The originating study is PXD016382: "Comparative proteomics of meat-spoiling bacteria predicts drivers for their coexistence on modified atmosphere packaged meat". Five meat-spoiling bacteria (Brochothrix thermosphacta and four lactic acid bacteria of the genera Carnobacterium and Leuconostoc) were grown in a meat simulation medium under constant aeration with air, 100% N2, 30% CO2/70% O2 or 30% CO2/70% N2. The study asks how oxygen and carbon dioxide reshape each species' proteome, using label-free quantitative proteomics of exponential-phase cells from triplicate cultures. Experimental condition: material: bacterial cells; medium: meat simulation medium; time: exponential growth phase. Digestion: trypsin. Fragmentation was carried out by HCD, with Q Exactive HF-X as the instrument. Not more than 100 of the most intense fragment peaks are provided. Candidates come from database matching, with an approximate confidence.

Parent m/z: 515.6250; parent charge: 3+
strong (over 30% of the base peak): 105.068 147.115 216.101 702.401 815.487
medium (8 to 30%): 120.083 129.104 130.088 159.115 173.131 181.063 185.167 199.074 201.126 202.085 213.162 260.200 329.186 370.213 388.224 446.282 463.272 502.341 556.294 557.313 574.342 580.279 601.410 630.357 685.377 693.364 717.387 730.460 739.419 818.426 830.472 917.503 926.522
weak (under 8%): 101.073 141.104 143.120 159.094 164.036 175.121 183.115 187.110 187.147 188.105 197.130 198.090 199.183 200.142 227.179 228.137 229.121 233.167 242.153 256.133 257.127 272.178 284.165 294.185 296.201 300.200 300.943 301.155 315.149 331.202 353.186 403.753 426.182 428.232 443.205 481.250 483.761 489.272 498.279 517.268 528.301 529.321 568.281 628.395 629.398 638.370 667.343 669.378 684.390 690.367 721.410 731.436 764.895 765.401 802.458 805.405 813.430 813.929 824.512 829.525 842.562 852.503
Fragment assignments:
F immonium 120.083
y1-H2O 129.104
y1-NH3 130.088
y1 147.115
y2 294.185
b7++ 370.213
y5 580.279
b6 638.370
y6 693.364
b7-H2O 721.410
b7 739.419
a8 824.512
b8 852.503
First choice: RPVVGETIIGNDFK
Probability: 0.90
Elemental formula: C69H113N19O21
Calculated mass: 1543.8358 Da
Precursor error: +11.2 ppm
Bond coverage: 6 of 13
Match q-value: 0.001
Source protein: Ribokinase (rbsK, A0AAW9K6Q3)
Position in protein: 21-34
Taxon: Carnobacterium maltaromaticum
Measured neutral mass: 1543.853 Da
Order not fixed by the main ion series: R1-E6, G10-D12